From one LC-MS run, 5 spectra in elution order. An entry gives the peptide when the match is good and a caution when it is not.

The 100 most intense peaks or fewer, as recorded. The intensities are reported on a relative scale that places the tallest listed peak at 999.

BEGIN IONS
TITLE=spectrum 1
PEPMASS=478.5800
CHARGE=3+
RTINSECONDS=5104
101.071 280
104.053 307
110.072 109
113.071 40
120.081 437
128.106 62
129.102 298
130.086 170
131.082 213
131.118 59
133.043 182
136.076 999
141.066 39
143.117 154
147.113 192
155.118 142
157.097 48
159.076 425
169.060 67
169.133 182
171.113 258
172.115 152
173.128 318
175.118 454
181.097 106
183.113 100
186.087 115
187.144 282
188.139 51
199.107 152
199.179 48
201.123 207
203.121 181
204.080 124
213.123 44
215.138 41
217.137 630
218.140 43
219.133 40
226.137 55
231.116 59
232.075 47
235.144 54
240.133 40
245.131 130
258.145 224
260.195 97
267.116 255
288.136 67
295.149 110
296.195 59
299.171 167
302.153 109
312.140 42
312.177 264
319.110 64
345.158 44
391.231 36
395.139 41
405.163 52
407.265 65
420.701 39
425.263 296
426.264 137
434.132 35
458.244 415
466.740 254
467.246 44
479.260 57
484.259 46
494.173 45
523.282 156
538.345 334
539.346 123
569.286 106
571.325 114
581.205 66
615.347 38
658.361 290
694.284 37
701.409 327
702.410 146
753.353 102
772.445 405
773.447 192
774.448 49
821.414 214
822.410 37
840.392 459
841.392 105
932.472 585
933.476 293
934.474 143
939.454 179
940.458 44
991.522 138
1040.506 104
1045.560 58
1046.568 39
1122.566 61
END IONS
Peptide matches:
1. TGVMIC[Carbamidomethyl]AYLLHR: 90%
Formula: C63H104N18O16S2
Share of listed intensity explained: 45%
Protein match: Phosphatidylinositol 3,4,5-trisphosphate 3-phosphatase and dual-specificity protein phosphatase PTEN (PTEN, P60484)
Neutral mass: 1432.718 Da
Annotated peaks:
imm. M: 104.05
imm. H: 110.07
a(2): 131.08
imm. C(cam): 133.04
imm. Y: 136.08
b(2)-H2O: 141.07
b(2): 159.08
y(1): 175.12
b(3)-H2O: 240.13
b(3): 258.15
int(GVM): 288.14
y(2)-NH3: 295.15
y(2): 312.18
int(IC[Carbamidomethyl]A): 345.16
int(C[Carbamidomethyl]AY): 395.14
int(MIC[Carbamidomethyl]): 405.16
y(3): 425.26
y(3)+i: 426.26
y(7)²⁺: 466.74
y(7)²⁺+i: 467.25
b(5)-H2O: 484.26
y(8)²⁺: 523.28
y(4): 538.35
y(4)+i: 539.35
y(5): 701.41
y(5)+i: 702.41
y(6): 772.45
y(6)+i: 773.45
y(6)+2i: 774.45
y(7): 932.47
y(7)+i: 933.48
y(7)+2i: 934.47
y(8): 1045.56
y(8)+i: 1046.57
b(10): 1122.57

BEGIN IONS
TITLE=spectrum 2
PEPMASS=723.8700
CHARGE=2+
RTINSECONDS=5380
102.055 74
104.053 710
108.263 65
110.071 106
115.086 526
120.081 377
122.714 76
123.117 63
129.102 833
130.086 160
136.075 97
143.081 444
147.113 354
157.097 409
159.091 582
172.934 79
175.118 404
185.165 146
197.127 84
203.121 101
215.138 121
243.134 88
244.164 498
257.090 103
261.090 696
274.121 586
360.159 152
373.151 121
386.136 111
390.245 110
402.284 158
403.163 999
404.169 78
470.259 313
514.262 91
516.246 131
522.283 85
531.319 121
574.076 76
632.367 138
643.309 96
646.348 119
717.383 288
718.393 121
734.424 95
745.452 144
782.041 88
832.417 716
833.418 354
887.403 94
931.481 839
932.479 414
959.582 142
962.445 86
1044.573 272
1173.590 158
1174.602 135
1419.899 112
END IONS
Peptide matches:
1. [Carbamyl]-VMEIVDADEKVR: 99%
Formula: C60H103N17O22S
Share of listed intensity explained: 56%
Protein match: FACT complex subunit SPT16 (SUPT16H, Q9Y5B9)
Neutral mass: 1445.725 Da
Annotated peaks:
imm. E: 102.06
imm. M: 104.05
a(1): 115.09
b(1): 143.08
y(1): 175.12
int(EI-CO): 215.14
int(EI): 243.13
int(ME): 261.09
b(2): 274.12
y(3): 402.28
b(3): 403.16
b(3)+i: 404.17
b(4): 516.25
y(4): 531.32
y(5): 646.35
y(6): 717.38
y(6)+i: 718.39
y(7): 832.42
y(7)+i: 833.42
y(8): 931.48
y(8)+i: 932.48
y(9): 1044.57

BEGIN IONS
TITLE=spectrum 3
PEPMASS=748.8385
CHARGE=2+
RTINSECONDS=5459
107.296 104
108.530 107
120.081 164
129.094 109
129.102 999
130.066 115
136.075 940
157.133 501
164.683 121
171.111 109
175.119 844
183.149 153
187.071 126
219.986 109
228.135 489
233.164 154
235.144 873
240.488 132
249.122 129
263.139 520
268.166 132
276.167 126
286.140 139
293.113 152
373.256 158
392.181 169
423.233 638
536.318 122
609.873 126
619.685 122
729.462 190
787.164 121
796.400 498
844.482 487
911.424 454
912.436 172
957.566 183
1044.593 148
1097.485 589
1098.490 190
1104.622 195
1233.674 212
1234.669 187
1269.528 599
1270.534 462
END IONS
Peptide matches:
1. [Carbamyl]-AIGDGEDEMLFTR: 99%
Formula: C62H97N17O24S
Share of listed intensity explained: 41%
Protein match: Insulin receptor substrate 4 (IRS4, O14654)
Neutral mass: 1495.662 Da
Annotated peaks:
imm. F: 120.08
y(1): 175.12
b(2): 228.14
y(2): 276.17
int(IGD): 286.14
y(3): 423.23
y(4): 536.32
y(6): 796.40
y(7): 911.42
y(7)+i: 912.44
y(9): 1097.49
y(9)+i: 1098.49
y(11): 1269.53
y(11)+i: 1270.53

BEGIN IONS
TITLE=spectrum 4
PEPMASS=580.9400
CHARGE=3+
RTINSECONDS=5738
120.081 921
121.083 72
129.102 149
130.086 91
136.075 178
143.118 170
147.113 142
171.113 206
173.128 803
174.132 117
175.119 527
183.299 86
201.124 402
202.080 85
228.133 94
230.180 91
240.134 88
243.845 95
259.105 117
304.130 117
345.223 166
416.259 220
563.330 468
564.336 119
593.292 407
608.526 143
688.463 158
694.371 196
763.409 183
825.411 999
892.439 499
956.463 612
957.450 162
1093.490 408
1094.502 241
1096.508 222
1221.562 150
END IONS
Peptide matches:
1. IGSN[Deamidated]FQHMMMFAGLR: 70%
2. IGSNFQ[Deamidated]HMMMFAGLR: 25%
Protein match: Sodium/hydrogen exchanger 6 (SLC9A6, Q92581)
Neutral mass: 1739.798 Da
Annotated peaks for the first candidate:
imm. F: 120.08
imm. F+i: 121.08
a(2): 143.12
b(2): 171.11
y(1): 175.12
b(3)-H2O: 240.13
y(3): 345.22
y(4): 416.26
y(5): 563.33
y(5)+i: 564.34
y(6): 694.37
y(7): 825.41
y(8): 956.46
y(10): 1221.56

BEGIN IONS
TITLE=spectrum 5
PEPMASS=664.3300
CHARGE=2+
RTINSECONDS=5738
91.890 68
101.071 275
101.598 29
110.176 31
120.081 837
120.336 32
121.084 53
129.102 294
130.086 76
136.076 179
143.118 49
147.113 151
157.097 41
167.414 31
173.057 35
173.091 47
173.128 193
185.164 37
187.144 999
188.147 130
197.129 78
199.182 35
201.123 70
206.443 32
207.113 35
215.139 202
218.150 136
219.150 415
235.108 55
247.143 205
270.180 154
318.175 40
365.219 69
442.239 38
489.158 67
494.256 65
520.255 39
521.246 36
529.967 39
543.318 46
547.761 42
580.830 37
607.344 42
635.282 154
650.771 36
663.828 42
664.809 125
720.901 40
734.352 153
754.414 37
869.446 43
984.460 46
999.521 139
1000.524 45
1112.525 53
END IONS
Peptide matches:
1. TLQDDFLEFAK picked at isotope +1: 90%
Formula: C61H91N13O20
Share of listed intensity explained: 58%
Protein match: Protein SERAC1 (SERAC1, Q96JX3)
Neutral mass: 1326.645 Da (M+1 peak)
Annotated peaks:
imm. Q: 101.07
imm. F: 120.08
imm. F+i: 121.08
y(1)-H2O: 129.10
y(1)-NH3: 130.09
y(1): 147.11
a(2): 187.14
a(2)+i: 188.15
b(2)-H2O: 197.13
y(2)-NH3: 201.12
b(2): 215.14
y(2): 218.15
y(3): 365.22
y(4): 494.26
y(9)-H2O²⁺: 547.76
y(5): 607.34
parent²⁺: 663.83
y(6): 754.41
y(7): 869.45
y(8): 984.46
y(9): 1112.53

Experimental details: Biological source: Homo sapiens. Conditions of this sample: material: cultured cells; fraction: HILIC fraction 10. enzyme=trypsin. Fragmentation = HCD.